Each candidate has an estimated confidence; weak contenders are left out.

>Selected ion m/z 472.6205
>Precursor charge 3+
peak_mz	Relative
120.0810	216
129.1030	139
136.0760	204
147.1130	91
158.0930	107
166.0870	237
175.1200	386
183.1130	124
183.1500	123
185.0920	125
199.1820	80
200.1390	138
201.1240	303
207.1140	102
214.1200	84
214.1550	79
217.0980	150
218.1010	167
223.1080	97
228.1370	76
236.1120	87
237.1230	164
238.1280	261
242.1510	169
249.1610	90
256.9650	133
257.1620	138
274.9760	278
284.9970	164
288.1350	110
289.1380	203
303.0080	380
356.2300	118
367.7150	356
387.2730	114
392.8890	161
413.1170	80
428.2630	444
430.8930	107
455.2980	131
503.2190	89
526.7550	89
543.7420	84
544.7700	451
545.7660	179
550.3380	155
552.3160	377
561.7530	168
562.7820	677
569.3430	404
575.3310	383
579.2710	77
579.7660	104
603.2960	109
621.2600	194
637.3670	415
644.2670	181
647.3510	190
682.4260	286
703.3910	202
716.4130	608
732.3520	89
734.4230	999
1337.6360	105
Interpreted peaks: 175.1200 y1, 387.2730 y3, 550.3380 y4, 637.3670 y5, 734.4230 y6, 367.7150 y6++, 257.1620 b2, 356.2300 b3, 455.2980 b4, 569.3430 b5, 682.4260 b6, 158.0930 y1-NH3, 716.4130 y6-H2O, 120.0810 b2-H2O++, 552.3160 b5-NH3, 136.0760 immonium Y
Top candidate: KQVVNIPSYIVR
P(correct): 99%
Theoretical neutral mass: 1414.8296 Da | Precursor mass error: +7.1 ppm | Matched intensity: 38% | Backbone bonds with an ion: 9 of 11 | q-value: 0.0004 | From protein: Small ribosomal subunit protein uS4 (MGAL_10B044863, A0A8B6H5I1) | Protein positions: 138-149 | Taxon: Mytilus galloprovincialis | Residues whose order the peaks leave open: K1-Q2, I10-V11

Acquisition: The sample was taken from Mytilus galloprovincialis. The proteins were cleaved with trypsin. MS used: LTQ Orbitrap Velos.